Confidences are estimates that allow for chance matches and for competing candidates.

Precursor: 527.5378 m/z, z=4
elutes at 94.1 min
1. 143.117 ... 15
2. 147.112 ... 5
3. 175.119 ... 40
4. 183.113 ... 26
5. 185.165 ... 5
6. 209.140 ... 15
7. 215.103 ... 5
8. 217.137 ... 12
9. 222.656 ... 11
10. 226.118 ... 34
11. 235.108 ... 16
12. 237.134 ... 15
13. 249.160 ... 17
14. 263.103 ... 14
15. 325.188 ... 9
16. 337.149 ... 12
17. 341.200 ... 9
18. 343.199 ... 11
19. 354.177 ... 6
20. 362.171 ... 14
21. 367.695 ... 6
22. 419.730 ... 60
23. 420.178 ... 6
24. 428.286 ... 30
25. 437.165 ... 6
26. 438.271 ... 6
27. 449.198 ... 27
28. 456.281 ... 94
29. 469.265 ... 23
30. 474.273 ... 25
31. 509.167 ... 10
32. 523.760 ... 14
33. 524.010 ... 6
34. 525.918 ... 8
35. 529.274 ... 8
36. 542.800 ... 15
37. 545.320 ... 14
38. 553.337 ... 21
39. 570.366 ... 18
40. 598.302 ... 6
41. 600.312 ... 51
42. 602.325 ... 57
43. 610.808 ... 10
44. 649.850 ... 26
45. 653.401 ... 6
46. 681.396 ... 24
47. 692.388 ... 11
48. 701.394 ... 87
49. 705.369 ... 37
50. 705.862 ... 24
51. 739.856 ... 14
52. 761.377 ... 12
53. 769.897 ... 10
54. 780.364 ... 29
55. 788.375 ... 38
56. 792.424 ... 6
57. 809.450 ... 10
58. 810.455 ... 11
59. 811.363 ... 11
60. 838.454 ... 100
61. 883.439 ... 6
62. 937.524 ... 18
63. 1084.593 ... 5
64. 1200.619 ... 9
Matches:
- KVDLPQQVDFVHVQAVER, probability 0.99
Modifications: none
Molecular formula: C94H151N27O28
Theoretical neutral mass: 2106.1222 Da
Precursor error: -0.0 ppm
Matched intensity: 69%
Bond coverage: 13 of 17
From protein: Hypoxanthine phosphoribosyltransferase (B9G79_17670, A0A1Z3NCT1)
Location: 56-73
Measured neutral mass: 2106.122 Da
Matched peaks: 175.12 y1, 209.14 internal VH-CO, 215.10 internal VD, 226.12 internal PQ, 235.11 internal DF-CO, 237.13 internal VH, 263.10 internal DF, 325.19 b3-H2O, 341.20 b6++, 343.20 b3, 354.18 internal PQQ, 362.17 internal VDF, 419.73 y7++, 428.29 a4, 438.27 b4-H2O, 456.28 b4, 469.27 y8++, 474.27 y4, 542.80 y9++, 553.34 b5, 600.31 y10++, 602.33 y5, 649.85 y11++, 653.40 a6, 681.40 b6, 701.39 y6, 705.37 y12-NH3++, 792.42 b7-NH3, 809.45 b7, 810.46 b7 isotope, 838.45 y7, 937.52 y8, 1084.59 y9

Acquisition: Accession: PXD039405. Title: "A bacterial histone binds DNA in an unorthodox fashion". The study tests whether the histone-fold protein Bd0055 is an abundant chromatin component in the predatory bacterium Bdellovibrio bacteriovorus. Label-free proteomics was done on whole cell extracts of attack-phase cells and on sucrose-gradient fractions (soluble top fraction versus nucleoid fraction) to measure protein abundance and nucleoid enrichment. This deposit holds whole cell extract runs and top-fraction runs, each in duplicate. Experimental condition: organism: Bdellovibrio bacteriovorus; material: cells; extract: whole cell extract; method: Q Exactive, HCD, 120 min gradient. Digest: trypsin. The technique used to fragment the peptides was HCD.